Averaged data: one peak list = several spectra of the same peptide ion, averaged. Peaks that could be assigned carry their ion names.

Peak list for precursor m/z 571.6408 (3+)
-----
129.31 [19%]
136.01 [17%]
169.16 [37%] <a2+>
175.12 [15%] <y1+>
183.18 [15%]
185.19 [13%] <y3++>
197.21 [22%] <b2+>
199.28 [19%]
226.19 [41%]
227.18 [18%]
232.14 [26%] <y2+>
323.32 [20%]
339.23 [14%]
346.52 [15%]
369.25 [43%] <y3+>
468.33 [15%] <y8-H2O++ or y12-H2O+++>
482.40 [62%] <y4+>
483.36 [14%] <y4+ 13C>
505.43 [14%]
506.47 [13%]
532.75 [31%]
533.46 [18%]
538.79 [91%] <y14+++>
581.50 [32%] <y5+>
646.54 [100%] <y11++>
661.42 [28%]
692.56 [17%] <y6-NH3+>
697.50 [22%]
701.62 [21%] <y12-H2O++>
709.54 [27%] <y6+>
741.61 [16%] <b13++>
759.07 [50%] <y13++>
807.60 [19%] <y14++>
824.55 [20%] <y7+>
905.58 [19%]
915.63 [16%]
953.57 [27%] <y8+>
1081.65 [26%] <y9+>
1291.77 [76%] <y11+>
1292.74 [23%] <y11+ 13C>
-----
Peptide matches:
* VPPQPLQEDQVLHGR, firm
Mods: none; Molecular formula: C75H121N23O23; Monoisotopic mass: 1711.9006 Da; Order not shown by the fragments: P3-Q4, P5-L6

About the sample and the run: The biological material was derived from Zea mays. The data were collected using HCD fragmentation. Fragment m/z values are accurate only to about 0.5.